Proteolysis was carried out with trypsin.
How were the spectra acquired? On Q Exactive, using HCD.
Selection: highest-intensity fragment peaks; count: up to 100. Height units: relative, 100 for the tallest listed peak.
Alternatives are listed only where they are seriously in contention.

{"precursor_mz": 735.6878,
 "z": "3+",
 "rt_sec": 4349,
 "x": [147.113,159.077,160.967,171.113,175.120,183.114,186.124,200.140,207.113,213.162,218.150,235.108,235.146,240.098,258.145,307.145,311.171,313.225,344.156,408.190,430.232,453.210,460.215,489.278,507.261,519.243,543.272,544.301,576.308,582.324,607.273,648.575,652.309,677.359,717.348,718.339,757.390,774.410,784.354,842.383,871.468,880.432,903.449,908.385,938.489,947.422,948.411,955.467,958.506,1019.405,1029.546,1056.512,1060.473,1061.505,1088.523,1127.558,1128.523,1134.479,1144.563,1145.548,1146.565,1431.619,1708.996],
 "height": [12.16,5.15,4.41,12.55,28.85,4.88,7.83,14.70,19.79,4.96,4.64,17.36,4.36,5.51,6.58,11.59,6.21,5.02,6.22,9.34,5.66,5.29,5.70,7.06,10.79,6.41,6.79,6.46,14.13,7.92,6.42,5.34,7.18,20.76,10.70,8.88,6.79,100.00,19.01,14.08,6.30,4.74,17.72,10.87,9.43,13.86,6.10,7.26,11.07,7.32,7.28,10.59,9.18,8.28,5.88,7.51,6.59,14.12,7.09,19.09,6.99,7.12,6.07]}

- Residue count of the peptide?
  Peptide length = 19 residues.

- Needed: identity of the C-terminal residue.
  R, arginine.

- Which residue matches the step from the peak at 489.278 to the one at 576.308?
  The distance between the peaks is 87.030, which fits the residue mass of serine (S), 87.032.

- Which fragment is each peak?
  y1 +R 175.120
y4 +SNI 489.278
y5 +S 576.308
y6 +T 677.359
y7 +P 774.410
y8 +E 903.449
y10 +GQ 1088.523
y11 +G 1145.548
b2 +SF 235.108
b4 +FH 519.243
b6 +QH 784.354
b7 +Y 947.422
b12 1431.619
y7-NH3 757.390
y9-H2O^2 507.261
y11-H2O 1127.558
y11-NH3 1128.523
a2 207.113
LG internal 171.113

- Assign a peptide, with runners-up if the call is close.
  {"SFFHQHYLGGQEPTSSNIR": "99%"}